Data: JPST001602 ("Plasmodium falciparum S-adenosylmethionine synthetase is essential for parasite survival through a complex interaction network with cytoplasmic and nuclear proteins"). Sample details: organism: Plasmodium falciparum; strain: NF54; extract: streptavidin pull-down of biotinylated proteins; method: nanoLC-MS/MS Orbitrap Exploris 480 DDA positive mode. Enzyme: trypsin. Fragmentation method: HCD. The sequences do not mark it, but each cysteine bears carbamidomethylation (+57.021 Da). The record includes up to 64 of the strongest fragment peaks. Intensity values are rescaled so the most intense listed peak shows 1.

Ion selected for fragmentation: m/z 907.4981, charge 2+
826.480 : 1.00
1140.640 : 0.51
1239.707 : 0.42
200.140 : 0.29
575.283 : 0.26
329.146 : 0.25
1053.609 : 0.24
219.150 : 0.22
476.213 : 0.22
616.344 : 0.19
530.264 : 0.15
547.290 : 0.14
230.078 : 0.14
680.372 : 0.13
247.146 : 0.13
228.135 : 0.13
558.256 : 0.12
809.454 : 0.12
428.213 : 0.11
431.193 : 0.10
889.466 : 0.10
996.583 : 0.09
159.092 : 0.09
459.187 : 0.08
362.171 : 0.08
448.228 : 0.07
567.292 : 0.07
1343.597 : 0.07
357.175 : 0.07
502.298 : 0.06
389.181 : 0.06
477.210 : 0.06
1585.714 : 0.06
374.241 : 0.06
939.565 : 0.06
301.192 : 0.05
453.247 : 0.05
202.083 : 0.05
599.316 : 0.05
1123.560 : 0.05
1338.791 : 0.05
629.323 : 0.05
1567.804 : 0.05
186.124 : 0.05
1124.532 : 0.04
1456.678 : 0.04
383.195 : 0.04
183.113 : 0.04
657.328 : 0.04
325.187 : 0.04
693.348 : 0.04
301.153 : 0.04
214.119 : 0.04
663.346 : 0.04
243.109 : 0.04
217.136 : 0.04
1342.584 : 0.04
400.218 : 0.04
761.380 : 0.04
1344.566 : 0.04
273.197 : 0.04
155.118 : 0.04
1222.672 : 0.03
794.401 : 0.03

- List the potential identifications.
  FVDNVVSGGIPINQNIK
Est. probability: 0.99

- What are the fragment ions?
  int. NV-CO = 186.124; int. IN-CO = 200.140; int. SGG = 202.083; int. NV = 214.119; a2 = 219.150; int. IN = 228.135; int. DN = 230.078; int. NQ = 243.109; b2 = 247.146; int. VSGG = 301.153; int. PIN = 325.187; int. VDN = 329.146; b3 = 362.171; y3 = 374.241; int. NVVS = 400.218; int. VDNV = 428.213; int. PINQ = 453.247; b4-NH3 = 459.187; b4 = 476.213; y4 = 502.298; a5 = 547.290; b5-NH3 = 558.256; int. PINQN = 567.292; b5 = 575.283; y5-NH3 = 599.316; y5 = 616.344; b6-NH3 = 657.328; int. PINQNI = 680.372; b7 = 761.380; y7-NH3 = 809.454; y7 = 826.480; y8 = 939.565; y9 = 996.583; y10 = 1053.609; y11 = 1140.640; y12-NH3 = 1222.672; y12 = 1239.707; y13 = 1338.791

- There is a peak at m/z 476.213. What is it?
  The peak at m/z 476.213 is assigned to b4, which represents the first 4 residues (FVDN), charge 1+.

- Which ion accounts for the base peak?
  m/z 826.480 = y7; the last 7 residues (PINQNIK), charge 1+.

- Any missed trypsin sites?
  Zero.

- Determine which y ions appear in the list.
  y3, y4, y5, y7, y8, y9, y10, y11, y12 and y13.